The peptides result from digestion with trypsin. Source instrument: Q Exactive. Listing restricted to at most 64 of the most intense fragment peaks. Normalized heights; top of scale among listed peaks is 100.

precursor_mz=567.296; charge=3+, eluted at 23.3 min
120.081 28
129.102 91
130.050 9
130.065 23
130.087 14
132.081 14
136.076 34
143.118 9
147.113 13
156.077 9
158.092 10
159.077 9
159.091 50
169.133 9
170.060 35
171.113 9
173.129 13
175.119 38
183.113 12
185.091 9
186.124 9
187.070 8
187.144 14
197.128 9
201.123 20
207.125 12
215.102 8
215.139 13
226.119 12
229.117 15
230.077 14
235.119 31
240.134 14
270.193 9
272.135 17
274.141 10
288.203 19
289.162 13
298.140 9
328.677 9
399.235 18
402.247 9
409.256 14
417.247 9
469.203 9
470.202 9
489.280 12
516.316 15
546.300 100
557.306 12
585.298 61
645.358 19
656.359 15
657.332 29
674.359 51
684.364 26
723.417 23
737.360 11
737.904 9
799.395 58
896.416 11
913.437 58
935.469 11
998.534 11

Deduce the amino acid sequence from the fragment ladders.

The uncharged mass of the precursor at m/z 567.296 (3+) is 1698.866 Da.

y ladder from the C-terminus, baseline water + proton = 19.018:
y1 175.119: +156.101 = R
y2 289.162: +114.043 = N
y3 402.247: +113.085 = L/I
y4 489.280: +87.033 = S
y5 546.300: +57.020 = G
y6 674.359: +128.059 = Q
Delta (MH+ - last y): 1025.51 = a gap of unknown composition

Starting from a proton (1.007), the b series reads from the N-terminus:
b2 270.193: +269.186 = possibly L/I + R (order not shown)
b3 399.235: +129.042 = E
b 585.298: +186.063 = possibly W, or A + D, or E + G (order not shown)
b 684.364: +99.066 = V
b 799.395: +115.031 = D
b 913.437: +114.042 = N

Across the two ladders, b 913.437 to the complement of y 674.359: 113.08 = L/I

What the steps support is <269.186>E<186.063>VDNLQGSLNR; they leave the rest open. L = Leu or Ile.

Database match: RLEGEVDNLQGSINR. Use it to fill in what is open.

Gap 269.186 -> RL (269.185)
Gap 186.063 -> GE (186.064)
Total: 1698.865 Da calculated, 1698.866 Da from the precursor.

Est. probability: 99%
Fragment assignments:
| m/z | ion |
|---|---|
| 158.092 | y1-NH3+ |
| 159.077 | int EG-CO |
| 173.129 | int SI-CO |
| 175.119 | y1+ |
| 183.113 | int SI-H2O |
| 187.070 | int EG |
| 201.123 | int SI |
| 215.102 | int VD |
| 229.117 | int EV |
| 230.077 | int DN |
| 270.193 | b2+ |
| 272.135 | y2-NH3+ |
| 289.162 | y2+ |
| 328.677 | y6-H2O++ |
| 399.235 | b3+ |
| 402.247 | y3+ |
| 489.280 | y4+ |
| 546.300 | y5+ |
| 557.306 | a5+ |
| 585.298 | b5+ |
| 657.332 | y6-NH3+ |
| 674.359 | y6+ |
| 684.364 | b6+ |
| 799.395 | b7+ |
| 896.416 | b8-NH3+ |
| 913.437 | b8+ |